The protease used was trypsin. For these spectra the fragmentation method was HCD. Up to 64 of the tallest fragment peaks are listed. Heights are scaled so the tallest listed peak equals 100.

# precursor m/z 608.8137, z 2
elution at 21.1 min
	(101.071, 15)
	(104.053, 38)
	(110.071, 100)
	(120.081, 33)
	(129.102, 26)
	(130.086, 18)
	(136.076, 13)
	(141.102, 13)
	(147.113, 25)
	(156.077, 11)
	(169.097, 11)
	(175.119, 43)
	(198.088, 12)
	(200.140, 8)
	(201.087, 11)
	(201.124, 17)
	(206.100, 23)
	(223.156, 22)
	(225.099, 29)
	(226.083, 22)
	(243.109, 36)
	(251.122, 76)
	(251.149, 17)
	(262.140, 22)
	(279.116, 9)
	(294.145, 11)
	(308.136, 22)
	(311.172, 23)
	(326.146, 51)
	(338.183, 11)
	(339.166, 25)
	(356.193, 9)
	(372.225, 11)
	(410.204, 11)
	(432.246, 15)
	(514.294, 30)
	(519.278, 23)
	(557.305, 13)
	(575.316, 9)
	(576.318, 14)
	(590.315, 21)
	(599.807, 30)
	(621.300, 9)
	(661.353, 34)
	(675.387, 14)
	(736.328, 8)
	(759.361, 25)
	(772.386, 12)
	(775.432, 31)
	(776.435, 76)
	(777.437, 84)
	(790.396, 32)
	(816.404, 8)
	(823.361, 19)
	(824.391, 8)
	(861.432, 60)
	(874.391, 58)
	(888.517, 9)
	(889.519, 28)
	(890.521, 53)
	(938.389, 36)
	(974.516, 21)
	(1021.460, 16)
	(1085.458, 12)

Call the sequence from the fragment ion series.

A neutral mass of 1215.613 Da follows from the precursor at m/z 608.8137 with charge 2+.

y series | from C-terminus | start H2O + H+ (19.018):
y1 147.113: +128.095 = K
y2 262.140: +115.027 = D
y4 432.246: +170.106 = a gap consistent with A + V, or G + L/I
y5 519.278: +87.032 = S
y6 590.315: +71.037 = A
y7 661.353: +71.038 = A
y8 790.396: +129.043 = E
y9 861.432: +71.036 = A
y10 974.516: +113.084 = L/I
Going from the last y ion to the whole peptide (MH+): 242.10 = a gap consistent with N + Q

From the N-terminus, the b series, with one proton (1.007) as its origin:
b2 243.109: +242.102 = a gap consistent with N + Q
b3 356.193: +113.084 = L/I

These singly charged ions give only part of the sequence: <242.102>LAEAAS<170.106>DK. Read L as L or I.

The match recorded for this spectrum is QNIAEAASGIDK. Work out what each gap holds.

242.102 Da is QN, whose residues add up to 242.102.
170.106 Da is GI, whose residues add up to 170.106.
Peptide mass: 1215.610 Da (calculated).

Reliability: 99%
What each peak is: 147.113 = y1 | 262.140 = y2 | 432.246 = y4 | 519.278 = y5 | 590.315 = y6 | 661.353 = y7 | 790.396 = y8 | 861.432 = y9 | 974.516 = y10 | 243.109 = b2 | 356.193 = b3 | 129.102 = y1-H2O | 130.086 = y1-NH3 | 772.386 = y8-H2O | 225.099 = b2-H2O | 226.083 = b2-NH3 | 338.183 = b3-H2O | 339.166 = b3-NH3 | 410.204 = b4-NH3 | 824.391 = b9-H2O | 101.071 = a1 | 599.807 = prec-H2O(2+)